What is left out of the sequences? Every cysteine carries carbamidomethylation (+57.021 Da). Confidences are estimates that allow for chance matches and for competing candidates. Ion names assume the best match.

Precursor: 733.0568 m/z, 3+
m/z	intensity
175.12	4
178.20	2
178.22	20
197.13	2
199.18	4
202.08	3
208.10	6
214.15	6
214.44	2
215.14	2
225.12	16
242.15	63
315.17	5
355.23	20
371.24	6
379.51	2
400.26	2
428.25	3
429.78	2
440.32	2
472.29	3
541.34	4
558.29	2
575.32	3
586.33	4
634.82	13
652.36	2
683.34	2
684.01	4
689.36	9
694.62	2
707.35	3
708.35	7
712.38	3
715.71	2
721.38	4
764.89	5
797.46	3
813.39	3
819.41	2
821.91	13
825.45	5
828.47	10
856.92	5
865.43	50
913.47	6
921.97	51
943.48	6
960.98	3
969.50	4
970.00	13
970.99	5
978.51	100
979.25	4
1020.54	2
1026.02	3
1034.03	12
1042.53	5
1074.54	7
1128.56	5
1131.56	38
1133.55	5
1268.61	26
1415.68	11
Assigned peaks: 175.12 (y1), 371.24 (y3), 472.29 (y4), 586.33 (y5), 828.47 (y6), 1074.54 (y8), 1131.56 (y9), 1268.61 (y10), 634.82 (y10++), 1415.68 (y11), 708.35 (y11++), 764.89 (y12++), 821.91 (y13++), 865.43 (y14++), 921.97 (y15++), 978.51 (y16++), 242.15 (b2), 355.23 (b3), 813.39 (y13-NH3++), 856.92 (y14-NH3++), 969.50 (y16-H2O++), 970.00 (y16-NH3++), 1034.03 (y17-NH3++), 225.12 (b2-NH3), 214.15 (a2), 197.13 (internal-PV), 202.08 (internal-SN), 315.17 (internal-LSN), 428.25 (internal-LLSN)
Top candidate: LQLLSNLFHGMDK[GG]NTPVR, very high, 99%
Calculated monoisotopic mass: 2196.1474 Da
Error: +0.6 ppm
Source protein: Eukaryotic translation initiation factor 3 subunit M (EIF3M, Q7L2H7)
Taxon: Homo sapiens
Measured neutral mass: 2196.149 Da
Order not shown by the fragments: L1-Q2, M11-D12, P16-V17

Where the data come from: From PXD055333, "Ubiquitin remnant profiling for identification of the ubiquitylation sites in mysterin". Species sampled: Homo sapiens. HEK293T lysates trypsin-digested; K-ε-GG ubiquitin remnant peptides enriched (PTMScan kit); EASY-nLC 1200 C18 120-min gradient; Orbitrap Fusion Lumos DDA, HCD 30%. The sample: strain: HEK293T; material: cells; genotype: mysterin RZ finger mutant (H4509A) overexpression; extract: K-ε-GG ubiquitin remnant peptide enrichment. The digestion used trypsin. The instrument in this experiment was Orbitrap Fusion Lumos; ions were fragmented by HCD.